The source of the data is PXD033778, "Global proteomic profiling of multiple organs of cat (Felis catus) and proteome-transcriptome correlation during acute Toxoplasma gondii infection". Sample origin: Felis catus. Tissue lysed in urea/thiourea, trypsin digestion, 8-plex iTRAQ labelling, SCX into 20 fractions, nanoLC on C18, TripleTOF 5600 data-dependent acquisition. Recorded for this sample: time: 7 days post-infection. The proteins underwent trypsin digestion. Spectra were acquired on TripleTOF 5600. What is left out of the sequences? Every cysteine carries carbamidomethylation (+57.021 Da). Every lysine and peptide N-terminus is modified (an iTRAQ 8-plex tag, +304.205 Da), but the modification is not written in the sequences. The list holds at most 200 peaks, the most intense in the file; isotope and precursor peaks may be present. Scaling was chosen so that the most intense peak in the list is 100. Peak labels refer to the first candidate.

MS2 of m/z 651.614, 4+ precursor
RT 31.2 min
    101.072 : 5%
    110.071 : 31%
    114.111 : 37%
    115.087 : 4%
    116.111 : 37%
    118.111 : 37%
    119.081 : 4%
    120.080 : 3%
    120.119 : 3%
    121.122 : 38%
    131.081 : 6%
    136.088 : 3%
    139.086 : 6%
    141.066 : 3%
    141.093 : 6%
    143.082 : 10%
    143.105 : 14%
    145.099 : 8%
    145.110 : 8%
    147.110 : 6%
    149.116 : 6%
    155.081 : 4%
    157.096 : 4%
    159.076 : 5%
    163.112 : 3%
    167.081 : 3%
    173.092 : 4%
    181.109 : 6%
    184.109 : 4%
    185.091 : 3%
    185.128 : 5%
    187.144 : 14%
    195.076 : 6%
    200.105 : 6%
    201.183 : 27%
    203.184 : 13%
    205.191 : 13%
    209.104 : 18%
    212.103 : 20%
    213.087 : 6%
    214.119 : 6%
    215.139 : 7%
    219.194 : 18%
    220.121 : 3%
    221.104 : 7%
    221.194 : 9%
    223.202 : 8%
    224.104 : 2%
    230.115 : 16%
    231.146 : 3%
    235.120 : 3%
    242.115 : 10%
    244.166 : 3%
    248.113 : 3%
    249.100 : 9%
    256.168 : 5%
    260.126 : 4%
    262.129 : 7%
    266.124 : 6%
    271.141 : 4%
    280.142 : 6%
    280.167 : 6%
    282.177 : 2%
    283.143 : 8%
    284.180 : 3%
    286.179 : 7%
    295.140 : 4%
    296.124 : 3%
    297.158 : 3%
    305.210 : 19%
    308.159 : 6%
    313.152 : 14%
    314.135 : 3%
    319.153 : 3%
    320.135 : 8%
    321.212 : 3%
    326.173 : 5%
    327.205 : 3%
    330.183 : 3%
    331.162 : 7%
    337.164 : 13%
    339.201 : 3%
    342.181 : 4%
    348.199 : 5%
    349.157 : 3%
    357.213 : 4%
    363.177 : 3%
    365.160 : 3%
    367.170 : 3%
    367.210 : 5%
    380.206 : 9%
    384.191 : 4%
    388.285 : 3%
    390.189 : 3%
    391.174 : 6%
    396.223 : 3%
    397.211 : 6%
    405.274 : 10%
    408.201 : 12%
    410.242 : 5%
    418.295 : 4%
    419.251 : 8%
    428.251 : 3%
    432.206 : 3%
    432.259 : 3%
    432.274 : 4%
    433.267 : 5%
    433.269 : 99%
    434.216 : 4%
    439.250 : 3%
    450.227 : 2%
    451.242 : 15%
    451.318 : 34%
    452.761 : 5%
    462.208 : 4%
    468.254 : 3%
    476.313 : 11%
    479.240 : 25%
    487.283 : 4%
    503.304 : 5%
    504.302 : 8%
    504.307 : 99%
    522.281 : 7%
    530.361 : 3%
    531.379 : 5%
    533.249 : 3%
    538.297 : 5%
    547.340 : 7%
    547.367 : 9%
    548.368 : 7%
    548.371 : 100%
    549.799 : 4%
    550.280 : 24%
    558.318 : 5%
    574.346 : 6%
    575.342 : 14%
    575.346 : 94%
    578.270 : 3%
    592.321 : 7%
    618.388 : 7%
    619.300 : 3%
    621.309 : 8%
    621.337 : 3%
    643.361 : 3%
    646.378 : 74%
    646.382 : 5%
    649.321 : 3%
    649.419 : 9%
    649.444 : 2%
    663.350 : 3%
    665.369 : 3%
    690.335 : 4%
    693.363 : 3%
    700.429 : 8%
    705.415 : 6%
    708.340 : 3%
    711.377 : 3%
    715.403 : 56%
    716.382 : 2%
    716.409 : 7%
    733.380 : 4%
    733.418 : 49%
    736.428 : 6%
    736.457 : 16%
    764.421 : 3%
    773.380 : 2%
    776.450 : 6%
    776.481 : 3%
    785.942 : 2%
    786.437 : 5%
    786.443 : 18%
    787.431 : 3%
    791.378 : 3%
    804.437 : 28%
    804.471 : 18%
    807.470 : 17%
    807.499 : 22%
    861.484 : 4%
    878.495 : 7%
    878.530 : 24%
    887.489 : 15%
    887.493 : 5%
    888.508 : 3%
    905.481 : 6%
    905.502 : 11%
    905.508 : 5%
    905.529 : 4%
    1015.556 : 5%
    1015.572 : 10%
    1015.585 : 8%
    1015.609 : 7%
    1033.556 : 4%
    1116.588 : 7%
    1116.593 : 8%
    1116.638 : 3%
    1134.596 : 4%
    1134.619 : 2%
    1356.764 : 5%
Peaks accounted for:
immonium Q: 101.072
immonium H: 110.071
reporter ion: 114.111
AA-28 internal: 115.087
reporter ion: 116.111
reporter ion: 118.111
reporter ion: 120.119
reporter ion: 121.122
AS-28 internal: 131.081
AS-18 internal: 141.066
AA internal: 143.082
AT-18 internal: 155.081
AS internal: 159.076
AT internal: 173.092
HA-28 internal: 181.109
IA internal: 185.128
TI-28 internal: 187.144
AQ internal: 200.105
HA internal: 209.104
TQ-18 internal: 212.103
AAA internal: 214.119
TI internal: 215.139
TQ internal: 230.115
SAT-18 internal: 242.115
IAA internal: 256.168
SAT internal: 260.126
QH internal: 266.124
AAQ internal: 271.141
HAA internal: 280.142
TQT-18 internal: 313.152
IAAA internal: 327.205
TQT internal: 331.162
AQH internal: 337.164
y7(3+): 339.201
TIAA internal: 357.213
HAAS internal: 367.170
a1: 405.274
AAQH internal: 408.201
b1: 433.269
y1: 451.318
a2: 476.313
b2-17: 487.283
b2: 504.307
y2-18: 530.361
a3: 547.340
y2: 548.371
b3-17: 558.318
b3: 575.346
a4: 618.388
y10(2+): 643.361
b4: 646.378
y3: 649.419
a5: 705.415
b5-18: 715.403
b5-17: 716.382
b5-18 13C: 716.409
b5: 733.418
y4: 736.457
y13(2+): 785.942
y13(2+) 13C: 786.437
b6-18: 786.443
b6-17: 787.431
b6: 804.437
y5: 807.499
y6-17: 861.484
y6: 878.530
b7-18: 887.489
b7: 905.502
b8-18: 1015.556
y7: 1015.585
b8: 1033.556
b9-18: 1116.593
b9: 1134.596
y11: 1356.764
Candidates, best first:
- QAAASATQTIAAAQHAASTPK (prob. 99%)
Calculated monoisotopic mass: 2602.4288 Da
Explained intensity: 63%
Bond coverage: 18 of 20
Protein: Talin 1 (TLN1, A0ABI7X3Y4)
Species: Felis catus
Precursor neutral mass: 2602.427 Da
Order not fixed by the main ion series: A12-Q14